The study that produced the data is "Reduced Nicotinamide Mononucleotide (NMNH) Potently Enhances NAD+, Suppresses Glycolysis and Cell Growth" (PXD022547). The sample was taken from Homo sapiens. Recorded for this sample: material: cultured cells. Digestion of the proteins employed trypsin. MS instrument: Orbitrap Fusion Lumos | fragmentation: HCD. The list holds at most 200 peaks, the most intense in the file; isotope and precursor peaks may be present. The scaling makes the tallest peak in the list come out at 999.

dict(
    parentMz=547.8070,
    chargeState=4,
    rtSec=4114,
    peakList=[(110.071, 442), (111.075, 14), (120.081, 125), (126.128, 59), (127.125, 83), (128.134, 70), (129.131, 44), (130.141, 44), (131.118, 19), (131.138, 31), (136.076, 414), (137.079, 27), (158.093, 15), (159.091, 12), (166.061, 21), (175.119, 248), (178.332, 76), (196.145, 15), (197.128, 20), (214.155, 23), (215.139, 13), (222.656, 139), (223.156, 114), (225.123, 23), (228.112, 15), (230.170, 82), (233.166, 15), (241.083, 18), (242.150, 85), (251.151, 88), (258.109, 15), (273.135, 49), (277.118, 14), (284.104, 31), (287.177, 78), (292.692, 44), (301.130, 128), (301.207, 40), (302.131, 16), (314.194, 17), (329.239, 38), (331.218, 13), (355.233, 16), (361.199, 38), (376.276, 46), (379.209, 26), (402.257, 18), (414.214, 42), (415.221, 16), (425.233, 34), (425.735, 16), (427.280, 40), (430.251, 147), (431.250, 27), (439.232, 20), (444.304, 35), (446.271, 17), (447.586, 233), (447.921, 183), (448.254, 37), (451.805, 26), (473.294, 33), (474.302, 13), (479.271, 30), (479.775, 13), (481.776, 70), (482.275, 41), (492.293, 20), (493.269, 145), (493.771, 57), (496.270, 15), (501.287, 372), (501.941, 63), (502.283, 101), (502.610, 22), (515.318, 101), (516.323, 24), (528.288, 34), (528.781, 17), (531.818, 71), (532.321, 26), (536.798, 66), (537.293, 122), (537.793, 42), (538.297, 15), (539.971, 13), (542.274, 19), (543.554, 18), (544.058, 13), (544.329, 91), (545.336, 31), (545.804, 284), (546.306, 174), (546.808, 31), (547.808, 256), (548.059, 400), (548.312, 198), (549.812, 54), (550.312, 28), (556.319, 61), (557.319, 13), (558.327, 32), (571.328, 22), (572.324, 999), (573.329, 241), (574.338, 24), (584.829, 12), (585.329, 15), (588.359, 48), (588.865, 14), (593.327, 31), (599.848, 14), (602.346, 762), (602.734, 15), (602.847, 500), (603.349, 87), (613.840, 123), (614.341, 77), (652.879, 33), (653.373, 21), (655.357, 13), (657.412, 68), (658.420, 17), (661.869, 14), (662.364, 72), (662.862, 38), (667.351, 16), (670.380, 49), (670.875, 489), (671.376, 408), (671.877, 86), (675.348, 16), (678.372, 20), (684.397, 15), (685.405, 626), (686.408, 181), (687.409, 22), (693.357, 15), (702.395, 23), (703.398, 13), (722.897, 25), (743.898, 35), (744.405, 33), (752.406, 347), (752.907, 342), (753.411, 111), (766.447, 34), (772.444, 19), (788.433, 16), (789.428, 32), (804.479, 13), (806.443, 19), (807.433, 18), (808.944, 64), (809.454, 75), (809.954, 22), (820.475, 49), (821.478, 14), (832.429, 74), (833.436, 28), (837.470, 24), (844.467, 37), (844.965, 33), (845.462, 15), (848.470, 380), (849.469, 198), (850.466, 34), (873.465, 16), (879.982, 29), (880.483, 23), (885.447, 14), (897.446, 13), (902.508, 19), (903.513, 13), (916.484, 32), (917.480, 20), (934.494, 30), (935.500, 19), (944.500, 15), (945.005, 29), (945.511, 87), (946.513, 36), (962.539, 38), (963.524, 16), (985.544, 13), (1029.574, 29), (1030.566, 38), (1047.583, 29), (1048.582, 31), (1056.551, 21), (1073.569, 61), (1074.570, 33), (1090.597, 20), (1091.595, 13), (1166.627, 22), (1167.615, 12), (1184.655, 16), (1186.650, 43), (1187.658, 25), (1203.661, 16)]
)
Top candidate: (tmt)-AEAAIYHLQLFEELRR - 0.99
Modifications: a TMT 6/10/11-plex tag on the N-terminus; Theoretical neutral mass: 2187.2003 Da; Mass error: -0.7 ppm; Backbone bonds with an ion: 15 of 15; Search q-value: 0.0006; From protein: Pyruvate kinase PKM (PKM, P14618); Residues: 385-400; Protein's organism: Homo sapiens; Neutral mass: 2187.199 Da; Cleavage: one end was not made by the enzyme
Fragment ions: 175.119 = y1, 331.218 = y2, 444.304 = y3, 222.656 = y3²⁺, 287.177 = y4²⁺, 702.395 = y5, 425.233 = y6²⁺, 962.539 = y7, 481.776 = y7²⁺, 1090.597 = y8, 545.804 = y8²⁺, 602.346 = y9²⁺, 670.875 = y10²⁺, 447.586 = y10³⁺, 752.406 = y11²⁺, 501.941 = y11³⁺, 808.944 = y12²⁺, 844.467 = y13²⁺, 879.982 = y14²⁺, 944.500 = y15²⁺, 301.207 = b1, 430.251 = b2, 501.287 = b3, 572.324 = b4, 685.405 = b5, 848.470 = b6, 493.269 = b7²⁺, 549.812 = b8²⁺, 613.840 = b9²⁺, 670.380 = b10²⁺, 158.093 = y1-NH3, 314.194 = y2-NH3, 427.280 = y3-NH3, 556.319 = y4-NH3, 832.429 = y6-NH3, 945.511 = y7-NH3, 1073.569 = y8-NH3, 536.798 = y8-H2O²⁺, 537.293 = y8-NH3²⁺, 1186.650 = y9-NH3, 662.364 = y10-NH3²⁺, 743.898 = y11-NH3²⁺, 661.869 = b10-NH3²⁺, 402.257 = a2, 473.294 = a3, 544.329 = a4, 657.412 = a5, 820.475 = a6, 543.554 = parent-NH3⁴⁺, 547.808 = parent⁴⁺, 214.155 = int LQ-CO, 223.156 = int HL-CO, 242.150 = int LQ, 251.151 = int HL, 273.135 = int YH-CO, 277.118 = int FE, 301.130 = int YH, 355.233 = int LQL, 379.209 = int HLQ, 414.214 = int IYH, 492.293 = int HLQL, 542.274 = int YHLQ, 110.071 = Imm-H, 120.081 = Imm-F, 136.076 = Imm-Y, 230.170 = cleaved tag, 126.128 = reporter ion, 127.125 = reporter ion, 128.134 = reporter ion, 129.131 = reporter ion, 130.141 = reporter ion, 131.138 = reporter ion, 111.075 = Imm-H+i, 137.079 = Imm-Y+i, 302.131 = int YH+i, 415.221 = int IYH+i, 425.735 = y6²⁺+i, 431.250 = b2+i, 447.921 = y10³⁺+i, 448.254 = y10³⁺+2i, 482.275 = y7²⁺+i, 493.771 = b7²⁺+i, 537.793 = y8-NH3²⁺+i, 538.297 = y8-NH3²⁺+2i, 545.336 = a4+i, 546.306 = y8²⁺+i, 546.808 = y8²⁺+2i, 548.059 = parent⁴⁺+i, 548.312 = parent⁴⁺+2i, 550.312 = b8²⁺+i, 557.319 = y4-NH3+i, 573.329 = b4+i, 574.338 = b4+2i, 602.847 = y9²⁺+i, 603.349 = y9²⁺+2i, 614.341 = b9²⁺+i, 658.420 = a5+i, 662.862 = y10-NH3²⁺+i, 671.376 = y10²⁺+i, 671.877 = y10²⁺+2i, 686.408 = b5+i, 687.409 = b5+2i, 703.398 = y5+i, 744.405 = y11-NH3²⁺+i, 752.907 = y11²⁺+i, 753.411 = y11²⁺+2i, 821.478 = a6+i, 833.436 = y6-NH3+i, 844.965 = y13²⁺+i, 845.462 = y13²⁺+2i, 849.469 = b6+i, 850.466 = b6+2i, 880.483 = y14²⁺+i, 945.005 = y15²⁺+i, 946.513 = y7-NH3+i, 1074.570 = y8-NH3+i, 1091.595 = y8+i, 1187.658 = y9-NH3+i